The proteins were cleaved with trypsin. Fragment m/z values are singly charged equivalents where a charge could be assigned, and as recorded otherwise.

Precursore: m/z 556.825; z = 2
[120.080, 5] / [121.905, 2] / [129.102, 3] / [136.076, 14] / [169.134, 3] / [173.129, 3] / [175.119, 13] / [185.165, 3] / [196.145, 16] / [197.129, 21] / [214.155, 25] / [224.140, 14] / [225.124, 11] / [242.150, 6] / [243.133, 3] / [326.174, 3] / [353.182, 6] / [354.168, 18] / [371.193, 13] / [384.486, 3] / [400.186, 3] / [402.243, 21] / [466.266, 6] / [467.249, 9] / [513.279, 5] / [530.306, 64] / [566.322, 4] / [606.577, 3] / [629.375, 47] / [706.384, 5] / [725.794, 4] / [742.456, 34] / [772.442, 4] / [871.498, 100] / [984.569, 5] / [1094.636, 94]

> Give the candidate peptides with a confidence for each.
- QLELVQGAVR (firm)

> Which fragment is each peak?
175.119 y1, 402.243 y4, 530.306 y5, 629.375 y6, 742.456 y7, 871.498 y8, 242.150 b2, 371.193 b3, 513.279 y5-NH3, 224.140 b2-H2O, 225.124 b2-NH3, 353.182 b3-H2O, 354.168 b3-NH3, 466.266 b4-H2O, 467.249 b4-NH3, 566.322 b5-NH3, 214.155 a2, 243.133 int LE

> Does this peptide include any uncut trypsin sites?
There are none.

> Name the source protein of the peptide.
Muscle-specific protein 300 kDa isoform X1 (LOC118265080, A0A9R0F4L3, Spodoptera frugiperda), residues 15469 to 15478; number of other genes with the same peptide: 2.

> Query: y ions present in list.
y1, y4, y5, y6, y7 and y8.